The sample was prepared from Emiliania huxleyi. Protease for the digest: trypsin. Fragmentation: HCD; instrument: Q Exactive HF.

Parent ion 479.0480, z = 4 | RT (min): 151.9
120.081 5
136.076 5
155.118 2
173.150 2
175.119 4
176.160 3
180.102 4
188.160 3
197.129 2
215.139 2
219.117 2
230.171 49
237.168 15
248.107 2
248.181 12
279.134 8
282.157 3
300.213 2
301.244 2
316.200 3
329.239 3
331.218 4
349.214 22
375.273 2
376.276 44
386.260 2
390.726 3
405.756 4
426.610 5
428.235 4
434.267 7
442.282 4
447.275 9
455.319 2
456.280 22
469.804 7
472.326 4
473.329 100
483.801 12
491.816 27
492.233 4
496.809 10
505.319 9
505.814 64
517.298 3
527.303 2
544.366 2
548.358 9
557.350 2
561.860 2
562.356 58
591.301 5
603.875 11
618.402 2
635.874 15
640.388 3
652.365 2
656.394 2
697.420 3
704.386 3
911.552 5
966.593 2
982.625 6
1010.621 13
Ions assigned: y1 +K(+229.16) at 376.276 | y2 +P at 473.329 | y2^2 at 237.168 | y3 +A at 544.366 | b1 +(+229.16)-V at 329.239 | b4 +RPD at 697.420 | b4^2 at 349.214 | b5^2 +L at 405.756 | b6 +T at 911.552 | b6^2 at 456.280 | b7 +V at 1010.621 | b7^2 at 505.814 | b8^2 +I at 562.356 | b9^2 +M(+15.99) at 635.874 | y2-18 at 455.319 | b6-18^2 at 447.275 | b7-18^2 at 496.809 | a1 at 301.244 | a7 at 982.625 | int. LT-18 at 197.129 | int. LT at 215.139 | whole tag at 230.171
Likeliest peptide: (+229.16)-VRPDLTVIM(+15.99)VAPK(+229.16) - 0.99
Formula: C81[13C]8H155N19[15N]2O22S
Precursor error: +2.3 ppm
Explained intensity: 69%
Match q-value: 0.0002
Neutral mass: 1912.163 Da
Order not fixed by the main ion series: R2-D4